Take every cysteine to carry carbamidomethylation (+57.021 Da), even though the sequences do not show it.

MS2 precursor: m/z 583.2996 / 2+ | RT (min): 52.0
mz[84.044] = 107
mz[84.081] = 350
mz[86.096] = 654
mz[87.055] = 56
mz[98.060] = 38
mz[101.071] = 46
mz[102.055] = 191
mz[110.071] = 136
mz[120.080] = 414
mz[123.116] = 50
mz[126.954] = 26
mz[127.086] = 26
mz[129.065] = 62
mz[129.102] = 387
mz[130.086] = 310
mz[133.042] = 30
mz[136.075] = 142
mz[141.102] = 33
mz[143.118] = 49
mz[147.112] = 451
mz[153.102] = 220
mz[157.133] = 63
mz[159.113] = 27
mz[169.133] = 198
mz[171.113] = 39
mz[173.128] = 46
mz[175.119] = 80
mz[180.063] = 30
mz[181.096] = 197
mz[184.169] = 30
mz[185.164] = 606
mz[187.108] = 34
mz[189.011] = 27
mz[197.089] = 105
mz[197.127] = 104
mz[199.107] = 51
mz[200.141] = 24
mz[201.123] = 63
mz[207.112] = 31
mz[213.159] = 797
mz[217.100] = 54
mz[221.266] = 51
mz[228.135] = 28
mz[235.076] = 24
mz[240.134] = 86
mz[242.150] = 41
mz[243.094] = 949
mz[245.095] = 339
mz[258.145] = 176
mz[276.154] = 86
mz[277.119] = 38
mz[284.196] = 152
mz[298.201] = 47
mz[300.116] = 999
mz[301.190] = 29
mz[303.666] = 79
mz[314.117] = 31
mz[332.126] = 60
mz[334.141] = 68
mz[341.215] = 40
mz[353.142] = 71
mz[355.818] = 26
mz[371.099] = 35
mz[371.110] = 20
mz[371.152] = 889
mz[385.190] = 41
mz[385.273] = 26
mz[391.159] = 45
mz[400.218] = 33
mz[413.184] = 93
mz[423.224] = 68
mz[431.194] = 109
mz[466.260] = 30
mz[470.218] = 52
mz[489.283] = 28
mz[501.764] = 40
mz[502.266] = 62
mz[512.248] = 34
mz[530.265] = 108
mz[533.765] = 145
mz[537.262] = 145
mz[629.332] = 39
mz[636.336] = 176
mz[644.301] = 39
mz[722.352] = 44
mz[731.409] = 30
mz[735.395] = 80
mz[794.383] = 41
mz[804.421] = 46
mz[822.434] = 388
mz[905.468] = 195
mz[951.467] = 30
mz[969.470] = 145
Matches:
1) VPM[+15.9949]SVVNFEK 0.99
Formula: C52H84N12O16S
Theoretical neutral mass: 1164.5849 Da
Share of listed intensity explained: 38%
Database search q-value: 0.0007
Measured neutral mass: 1164.585 Da
Order not fixed by the main ion series: none
Fragment matches: 84.044 (imm E-H2O), 84.081 (imm K-NH3), 87.055 (imm N), 102.055 (imm E), 120.080 (imm F), 129.102 (y1-H2O), 130.086 (y1-NH3), 147.112 (y1), 169.133 (a2), 197.127 (b2), 258.145 (y2-H2O), 276.154 (y2), 314.117 (internal-PM[+15.9949]S-H2O), 332.126 (internal-PM[+15.9949]S), 334.141 (internal-M[+15.9949]SV), 391.159 (internal-NFE), 400.218 (internal-SVVN), 413.184 (b4-H2O), 423.224 (y3), 431.194 (b4), 501.764 (y9-CH4SO^2), 502.266 (a5), 512.248 (b5-H2O), 530.265 (b5), 533.765 (y9^2), 537.262 (y4), 629.332 (b6), 636.336 (y5), 735.395 (y6), 804.421 (y7-H2O), 822.434 (y7), 905.468 (y8-CH4SO), 951.467 (y8-H2O), 969.470 (y8)

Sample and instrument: The study's record names Caenorhabditis elegans and Homo sapiens. Proteolysis: trypsin. Run on Q Exactive HF, fragmented with HCD.